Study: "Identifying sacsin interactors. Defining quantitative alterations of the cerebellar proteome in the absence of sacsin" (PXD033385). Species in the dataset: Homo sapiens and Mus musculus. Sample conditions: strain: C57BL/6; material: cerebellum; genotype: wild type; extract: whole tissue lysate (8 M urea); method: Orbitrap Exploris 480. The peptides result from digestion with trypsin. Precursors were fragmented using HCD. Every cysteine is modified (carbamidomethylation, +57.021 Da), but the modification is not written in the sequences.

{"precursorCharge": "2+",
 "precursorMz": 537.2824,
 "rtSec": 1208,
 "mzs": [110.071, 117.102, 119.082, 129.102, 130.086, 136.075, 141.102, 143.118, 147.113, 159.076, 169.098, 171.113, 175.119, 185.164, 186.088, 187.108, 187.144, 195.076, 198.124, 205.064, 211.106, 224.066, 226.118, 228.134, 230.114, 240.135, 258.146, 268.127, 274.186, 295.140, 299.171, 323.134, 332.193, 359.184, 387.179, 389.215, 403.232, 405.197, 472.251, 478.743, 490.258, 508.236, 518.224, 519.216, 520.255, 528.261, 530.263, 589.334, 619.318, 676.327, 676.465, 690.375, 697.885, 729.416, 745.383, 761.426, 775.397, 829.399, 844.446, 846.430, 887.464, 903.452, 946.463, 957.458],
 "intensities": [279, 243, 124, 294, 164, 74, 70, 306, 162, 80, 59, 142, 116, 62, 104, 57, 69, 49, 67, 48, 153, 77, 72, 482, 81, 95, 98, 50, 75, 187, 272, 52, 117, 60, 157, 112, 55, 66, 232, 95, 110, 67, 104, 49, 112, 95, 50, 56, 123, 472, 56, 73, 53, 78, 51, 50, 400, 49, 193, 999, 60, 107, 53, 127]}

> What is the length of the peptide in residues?
Number of residues: 10.

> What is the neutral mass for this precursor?
In daltons, 1072.550, from (m/z − 1.00728) × 2.

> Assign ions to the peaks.
y1 = 175.119; y2 = 274.186; y3 = 403.232; y6 = 676.327; y7 = 775.397; y8 = 846.430; b2 = 228.134; b3 = 299.171; y8-17 = 829.399; y9-17 = 957.458; y9-18^2+ = 478.743; b2-17 = 211.106; int. VGT-18 = 240.135; int. VGT = 258.146

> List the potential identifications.
VQAVGTDEVR (confidence 99%)

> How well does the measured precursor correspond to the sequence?
Computed m/z 537.2829, giving -1.0 ppm error.

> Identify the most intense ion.
The ion y8 gives the peak at m/z 846.430; it corresponds to the last 8 residues (AVGTDEVR), charge 1+.

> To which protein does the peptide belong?
BTB/POZ domain-containing protein 17 (Btbd17, Q9DB72, Mus musculus), residues 69 to 78.